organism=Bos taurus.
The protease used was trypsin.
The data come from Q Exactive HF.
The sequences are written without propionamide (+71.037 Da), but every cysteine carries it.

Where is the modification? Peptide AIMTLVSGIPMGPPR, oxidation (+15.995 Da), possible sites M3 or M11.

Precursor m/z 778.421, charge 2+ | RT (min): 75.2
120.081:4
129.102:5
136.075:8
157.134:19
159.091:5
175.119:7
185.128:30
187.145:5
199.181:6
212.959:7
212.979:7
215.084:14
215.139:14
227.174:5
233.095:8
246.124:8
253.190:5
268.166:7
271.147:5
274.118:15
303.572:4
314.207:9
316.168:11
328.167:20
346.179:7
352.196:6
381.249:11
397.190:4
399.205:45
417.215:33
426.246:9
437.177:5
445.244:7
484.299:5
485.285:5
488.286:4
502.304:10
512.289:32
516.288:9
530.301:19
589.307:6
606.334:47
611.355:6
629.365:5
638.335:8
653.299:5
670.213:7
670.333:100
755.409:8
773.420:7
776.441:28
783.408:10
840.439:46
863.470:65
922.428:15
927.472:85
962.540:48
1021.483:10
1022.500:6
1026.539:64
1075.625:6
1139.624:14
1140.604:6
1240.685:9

Judged by y6+ at 670.333, y9+ at 927.472 and y10+ at 1026.539, the fit is to M11 and not to M3. site: M11 | peptide: AIMTLVSGIPM[+15.9949]GPPR.

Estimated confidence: confident, 99%
Peak assignments: [(157.134, "a2+"), (175.119, "y1+"), (185.128, "b2+"), (187.145, "TL-CO internal"), (215.084, "MT-H2O internal"), (215.139, "TL internal"), (233.095, "MT internal"), (268.166, "GIP internal"), (314.207, "TLV internal"), (316.168, "b3+"), (328.167, "IMT-H2O internal"), (346.179, "IMT internal"), (352.196, "y3-NH3+"), (399.205, "b4-H2O+"), (417.215, "b4+"), (426.246, "y4+"), (445.244, "MTLV internal"), (502.304, "a5+"), (512.289, "b5-H2O+"), (530.301, "b5+"), (606.334, "y6-CH4SO+"), (611.355, "b6-H2O+"), (629.365, "b6+"), (670.333, "y6+"), (755.409, "b8-H2O+"), (773.420, "b8+"), (776.441, "y8-CH4SO+"), (840.439, "y8+"), (863.470, "y9-CH4SO+"), (927.472, "y9+"), (962.540, "y10-CH4SO+"), (1026.539, "y10+"), (1075.625, "y11-CH4SO+"), (1139.624, "y11+")]